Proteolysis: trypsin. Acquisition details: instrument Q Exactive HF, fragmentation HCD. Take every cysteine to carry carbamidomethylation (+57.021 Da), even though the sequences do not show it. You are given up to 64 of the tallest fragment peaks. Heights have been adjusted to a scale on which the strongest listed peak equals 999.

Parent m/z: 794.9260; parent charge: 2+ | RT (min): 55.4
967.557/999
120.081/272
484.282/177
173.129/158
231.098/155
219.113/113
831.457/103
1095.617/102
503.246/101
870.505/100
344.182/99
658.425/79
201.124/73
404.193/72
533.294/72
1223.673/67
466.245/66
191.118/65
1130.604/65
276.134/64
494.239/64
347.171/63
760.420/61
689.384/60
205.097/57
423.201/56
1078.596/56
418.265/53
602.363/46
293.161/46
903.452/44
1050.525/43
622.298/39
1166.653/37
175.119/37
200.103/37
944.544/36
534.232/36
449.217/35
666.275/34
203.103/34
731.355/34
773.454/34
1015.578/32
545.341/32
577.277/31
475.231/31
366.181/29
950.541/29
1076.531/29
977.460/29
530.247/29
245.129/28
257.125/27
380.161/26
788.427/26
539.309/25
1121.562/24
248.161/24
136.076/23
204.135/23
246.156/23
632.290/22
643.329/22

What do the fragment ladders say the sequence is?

In neutral form, the 2+ precursor at m/z 794.9260 has a mass of 1587.837 Da.

The y series goes from the C-terminus, and its starting value is water plus a proton (19.018):
y1 175.119: +156.101 = R
y2 246.156: +71.037 = A
y(n) 545.341: +299.185 = a stretch of undetermined residues
y(n) 658.425: +113.084 = L/I
y(n) 773.454: +115.029 = D
y(n) 870.505: +97.051 = P
y(n) 967.557: +97.052 = P
y(n) 1095.617: +128.060 = Q
y(n) 1166.653: +71.036 = A
y(n) 1223.673: +57.020 = G
End of the y ladder to MH+: 365.17 = a stretch of undetermined residues

b series from the N-terminal end, starting value H+ (1.007):
b2 219.113: +218.106 = possibly A + F
b3 366.181: +147.068 = F
b4 423.201: +57.020 = G
b5 494.239: +71.038 = A
b6 622.298: +128.059 = Q

Partial sequence: {218.106}FGAQPPDL{299.185}AR. L stands for leucine or isoleucine, which have the same mass.

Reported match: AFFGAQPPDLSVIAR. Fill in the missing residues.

- AF: calculated 218.106, observed 218.106
- SVI: calculated 299.185, observed 299.185
Total: 1587.841 Da calculated, 1587.837 Da from the precursor.

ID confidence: 0.99
Assignments: 967.557: y(9); 120.081: imm. F; 484.282: y(9)^2; 173.129: internal-LS-28; 219.113: b(2); 1095.617: y(10); 870.505: y(8); 658.425: y(6); 201.124: internal-LS; 404.193: internal-FGAQ; 1223.673: y(12); 466.245: a(5); 191.118: a(2); 276.134: internal-FGA; 494.239: b(5); 205.097: internal-FG; 423.201: b(4); 1078.596: y(10)-17; 622.298: b(6); 1166.653: y(11); 175.119: y(1); 200.103: internal-AQ; 773.454: y(7); 545.341: y(5); 366.181: b(3); 257.125: internal-GAQ; 539.309: y(10)-18^2; 246.156: y(2)